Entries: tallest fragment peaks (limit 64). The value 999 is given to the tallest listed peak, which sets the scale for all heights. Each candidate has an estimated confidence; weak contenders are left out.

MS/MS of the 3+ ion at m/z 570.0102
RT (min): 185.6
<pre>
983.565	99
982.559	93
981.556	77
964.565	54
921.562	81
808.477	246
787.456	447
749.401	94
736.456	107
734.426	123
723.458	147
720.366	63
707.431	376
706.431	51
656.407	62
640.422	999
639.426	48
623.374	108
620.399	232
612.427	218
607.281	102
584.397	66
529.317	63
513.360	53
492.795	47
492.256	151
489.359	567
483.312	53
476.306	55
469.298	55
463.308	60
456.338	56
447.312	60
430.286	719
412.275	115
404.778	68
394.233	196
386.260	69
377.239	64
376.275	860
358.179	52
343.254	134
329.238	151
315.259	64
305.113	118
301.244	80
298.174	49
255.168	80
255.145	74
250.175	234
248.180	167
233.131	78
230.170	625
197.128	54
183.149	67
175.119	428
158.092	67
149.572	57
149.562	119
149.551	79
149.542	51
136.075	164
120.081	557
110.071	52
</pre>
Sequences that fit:
  [TMT6plex]-VTPIM[Oxidation]ITSMLK[TMT6plex] (0.99)
Calculated monoisotopic mass: 1707.0080 Da | Precursor error: +0.4 ppm | Bond coverage: 9 of 10 | Neutral mass: 1707.009 Da | Order taken from the database: P3-I4
Assignments: y1 = 376.275; y2 = 489.359; y3 = 620.399; y4 = 707.431; y5 = 808.477; y6 = 921.562; b1 = 329.238; b2 = 430.286; b4 = 640.422; b5 = 787.456; b2-H2O = 412.275; b5-CH4SO = 723.458; a1 = 301.244; a4 = 612.427; int(PIM[Oxidation]) = 358.179; tag ion = 230.170

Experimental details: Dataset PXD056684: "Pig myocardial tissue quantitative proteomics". Biological source: Sus scrofa domesticus. Conditions of this sample: strain: Large White; material: myocardial tissue. Digestion: trypsin. The mass spectrometer used was Orbitrap Fusion, with HCD as the fragmentation method.